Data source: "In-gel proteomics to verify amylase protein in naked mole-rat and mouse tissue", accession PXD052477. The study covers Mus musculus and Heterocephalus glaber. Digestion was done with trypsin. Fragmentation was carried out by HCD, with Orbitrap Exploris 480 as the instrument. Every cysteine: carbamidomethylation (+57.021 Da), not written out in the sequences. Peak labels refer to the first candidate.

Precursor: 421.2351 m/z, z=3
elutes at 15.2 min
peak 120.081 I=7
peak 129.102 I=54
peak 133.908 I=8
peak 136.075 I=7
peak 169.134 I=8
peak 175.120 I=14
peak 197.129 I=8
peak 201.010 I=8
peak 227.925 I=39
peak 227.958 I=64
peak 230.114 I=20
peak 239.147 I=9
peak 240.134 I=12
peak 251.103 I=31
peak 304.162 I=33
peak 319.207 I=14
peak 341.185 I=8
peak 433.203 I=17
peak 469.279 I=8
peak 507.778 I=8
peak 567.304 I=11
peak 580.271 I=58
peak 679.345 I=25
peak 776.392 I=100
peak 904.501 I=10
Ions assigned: 120.081 immonium F, 169.134 PV-CO internal, 175.120 y1+, 197.129 PV internal, 230.114 TQ internal, 304.162 y2+, 341.185 b3-NH3+, 433.203 y3+, 469.279 b4-NH3+, 507.778 y8-H2O++, 567.304 y9++, 580.271 y4+, 679.345 y5+, 776.392 y6+, 904.501 y7+
Candidates, best first:
1. KTQKPVFEER - 99%
Mods: none; Chemical formula: C56H92N16O17; Precursor error: +0.7 ppm; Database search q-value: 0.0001; Observed mass: 1260.683 Da; Order not fixed by the main ion series: T2-Q3